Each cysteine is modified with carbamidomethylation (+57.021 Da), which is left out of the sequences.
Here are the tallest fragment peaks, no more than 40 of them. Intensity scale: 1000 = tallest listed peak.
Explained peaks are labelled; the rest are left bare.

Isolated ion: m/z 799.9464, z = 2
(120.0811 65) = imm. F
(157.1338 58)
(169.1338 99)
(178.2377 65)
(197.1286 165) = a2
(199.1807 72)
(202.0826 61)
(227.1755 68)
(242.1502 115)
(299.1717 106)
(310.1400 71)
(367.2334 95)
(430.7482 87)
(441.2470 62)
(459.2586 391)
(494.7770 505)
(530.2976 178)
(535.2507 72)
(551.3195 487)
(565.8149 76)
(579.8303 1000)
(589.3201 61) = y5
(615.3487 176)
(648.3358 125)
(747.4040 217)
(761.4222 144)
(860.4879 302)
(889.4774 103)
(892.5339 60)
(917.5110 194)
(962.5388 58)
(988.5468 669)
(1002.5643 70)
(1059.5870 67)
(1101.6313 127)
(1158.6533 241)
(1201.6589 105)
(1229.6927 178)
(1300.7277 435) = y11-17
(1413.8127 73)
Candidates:
- [Gln->pyro-Glu]-QLGLFQQVIAELEK: 0.60

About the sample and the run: The biological source of the sample is Moorella thermoacetica ATCC 39073. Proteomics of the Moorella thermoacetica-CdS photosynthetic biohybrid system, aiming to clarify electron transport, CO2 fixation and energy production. Conditions of this sample: strain: ATCC 39073. Proteolytic enzyme: trypsin. For these measurements the instrument was Orbitrap Fusion Lumos and fragmentation was done by HCD.